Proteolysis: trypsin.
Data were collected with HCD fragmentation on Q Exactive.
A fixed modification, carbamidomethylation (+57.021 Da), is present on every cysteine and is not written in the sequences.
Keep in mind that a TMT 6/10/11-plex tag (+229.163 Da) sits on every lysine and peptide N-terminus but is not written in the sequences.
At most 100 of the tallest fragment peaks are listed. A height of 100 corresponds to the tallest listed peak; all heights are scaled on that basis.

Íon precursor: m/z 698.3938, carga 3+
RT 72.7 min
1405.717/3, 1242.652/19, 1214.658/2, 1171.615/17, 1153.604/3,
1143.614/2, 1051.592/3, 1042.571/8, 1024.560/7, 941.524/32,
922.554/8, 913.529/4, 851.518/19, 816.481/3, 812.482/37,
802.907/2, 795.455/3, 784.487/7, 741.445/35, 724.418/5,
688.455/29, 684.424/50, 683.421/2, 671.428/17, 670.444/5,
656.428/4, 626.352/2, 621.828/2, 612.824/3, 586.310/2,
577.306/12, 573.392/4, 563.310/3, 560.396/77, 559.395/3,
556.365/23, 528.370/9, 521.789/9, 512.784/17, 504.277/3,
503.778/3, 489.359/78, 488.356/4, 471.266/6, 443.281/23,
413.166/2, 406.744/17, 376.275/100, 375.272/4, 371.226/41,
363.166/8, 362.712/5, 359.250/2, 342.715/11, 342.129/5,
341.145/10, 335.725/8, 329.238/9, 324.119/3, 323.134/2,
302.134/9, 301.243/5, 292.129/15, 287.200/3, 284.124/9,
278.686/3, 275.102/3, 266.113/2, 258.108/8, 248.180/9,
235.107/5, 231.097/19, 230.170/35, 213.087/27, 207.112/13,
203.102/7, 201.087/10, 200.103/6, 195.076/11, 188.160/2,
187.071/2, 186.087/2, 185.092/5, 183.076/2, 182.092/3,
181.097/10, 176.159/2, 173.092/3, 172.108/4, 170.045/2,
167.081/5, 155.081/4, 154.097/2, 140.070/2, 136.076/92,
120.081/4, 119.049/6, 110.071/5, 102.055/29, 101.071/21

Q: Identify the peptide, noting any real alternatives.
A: {"VNLQGAETEAYQAIK": "high"}

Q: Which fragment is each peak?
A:
* 101.071 = imm(Q)
* 102.055 = imm(E)
* 136.076 = imm(Y)
* 172.108 = internal QA-CO
* 173.092 = internal AE-CO
* 183.076 = internal AE-H2O
* 186.087 = internal QG
* 200.103 = internal QA
* 201.087 = internal AE
* 203.102 = internal ET-CO
* 207.112 = internal AY-CO
* 213.087 = internal ET-H2O
* 230.170 = whole tag
* 231.097 = internal ET
* 235.107 = internal AY
* 258.108 = internal GAE
* 284.124 = internal AET-H2O
* 292.129 = internal YQ
* 301.243 = a1
* 302.134 = internal AET
* 329.238 = b1
* 359.250 = y1-NH3
* 363.166 = internal AYQ
* 376.275 = y1
* 443.281 = b2
* 489.359 = y2
* 528.370 = a3
* 556.365 = b3
* 560.396 = y3
* 656.428 = a4
* 670.444 = y4-H2O
* 671.428 = y4-NH3
* 684.424 = b4
* 688.455 = y4
* 724.418 = b5-NH3
* 741.445 = b5
* 784.487 = a6
* 795.455 = b6-NH3
* 812.482 = b6
* 851.518 = y5
* 913.529 = a7
* 922.554 = y6
* 941.524 = b7
* 1024.560 = b8-H2O
* 1042.571 = b8
* 1051.592 = y7
* 1143.614 = a9
* 1153.604 = b9-H2O
* 1171.615 = b9
* 1214.658 = a10
* 1242.652 = b10
* 1405.717 = b11

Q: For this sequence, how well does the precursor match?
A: The m/z should be 698.3929 in theory, so the error is +1.2 ppm.